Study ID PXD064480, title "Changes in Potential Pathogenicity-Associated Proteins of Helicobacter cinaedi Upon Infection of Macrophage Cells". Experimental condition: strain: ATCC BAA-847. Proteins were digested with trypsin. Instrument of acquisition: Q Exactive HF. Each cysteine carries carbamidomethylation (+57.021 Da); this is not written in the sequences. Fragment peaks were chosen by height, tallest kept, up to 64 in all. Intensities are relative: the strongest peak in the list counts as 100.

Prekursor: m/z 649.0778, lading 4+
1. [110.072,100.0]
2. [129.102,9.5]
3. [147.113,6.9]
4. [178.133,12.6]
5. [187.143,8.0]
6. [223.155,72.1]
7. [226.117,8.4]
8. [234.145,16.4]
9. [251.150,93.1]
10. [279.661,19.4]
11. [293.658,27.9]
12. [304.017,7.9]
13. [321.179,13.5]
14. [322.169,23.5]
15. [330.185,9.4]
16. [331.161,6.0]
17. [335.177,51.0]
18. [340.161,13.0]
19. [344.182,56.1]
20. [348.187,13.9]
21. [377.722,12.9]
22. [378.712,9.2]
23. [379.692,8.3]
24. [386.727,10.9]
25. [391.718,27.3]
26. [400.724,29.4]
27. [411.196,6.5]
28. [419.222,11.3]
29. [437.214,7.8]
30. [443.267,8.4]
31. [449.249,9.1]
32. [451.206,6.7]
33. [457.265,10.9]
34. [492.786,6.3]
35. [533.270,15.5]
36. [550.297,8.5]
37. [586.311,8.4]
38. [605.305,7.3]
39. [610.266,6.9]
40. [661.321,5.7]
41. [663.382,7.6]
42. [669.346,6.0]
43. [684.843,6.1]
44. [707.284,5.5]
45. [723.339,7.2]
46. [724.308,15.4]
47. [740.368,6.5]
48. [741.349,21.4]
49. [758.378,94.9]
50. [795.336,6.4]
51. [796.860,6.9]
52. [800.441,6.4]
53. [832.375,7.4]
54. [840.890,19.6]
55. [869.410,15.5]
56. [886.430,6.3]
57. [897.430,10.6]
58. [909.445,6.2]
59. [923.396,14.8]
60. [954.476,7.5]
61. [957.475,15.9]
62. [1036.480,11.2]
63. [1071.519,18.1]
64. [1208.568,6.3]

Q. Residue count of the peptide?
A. It has 24 residues.

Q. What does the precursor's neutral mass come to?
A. M = (m/z − 1.00728) × 4 = 2592.282 Da.

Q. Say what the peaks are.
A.
* 110.072 = imm(H)
* 758.378 = y7
* 251.150 = b2
* 223.155 = a2
* 344.182 = b6++
* 335.177 = b6-H2O++
* 400.724 = b7++
* 293.658 = b5++
* 391.718 = b7-H2O++
* 741.349 = y14++
* 840.890 = y16++
* 1071.519 = y10
* 234.145 = y2
* 957.475 = y9
* 533.270 = y5
* 869.410 = y8-NH3
* 348.187 = y3
* 340.161 = int. THT
* 419.222 = y4
* 457.265 = b8++
* 897.430 = y17++
* 129.102 = y1-H2O
* 449.249 = b4
* 550.297 = int. PTHTL
* 226.117 = int. QP
* 586.311 = b5
* 379.692 = y7++
* 437.214 = int. PTHT
* 663.382 = int. PTHTLI
* 832.375 = y16-NH3++
* 147.113 = y1
* 796.860 = y15-NH3++
* 451.206 = int. HNAQ
* 740.368 = y7-H2O
* 411.196 = int. NAQP
* 800.441 = b7
* 492.786 = b9++
* 886.430 = y8
* 1208.568 = y11
* 909.445 = b17-H2O++
* 684.843 = b13-NH3++
* 331.161 = y6++
* 669.346 = b6-H2O
* 661.321 = y6

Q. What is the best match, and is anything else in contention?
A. HLPTHTLIAQDSAHNAQPQNANSK, probability 0.99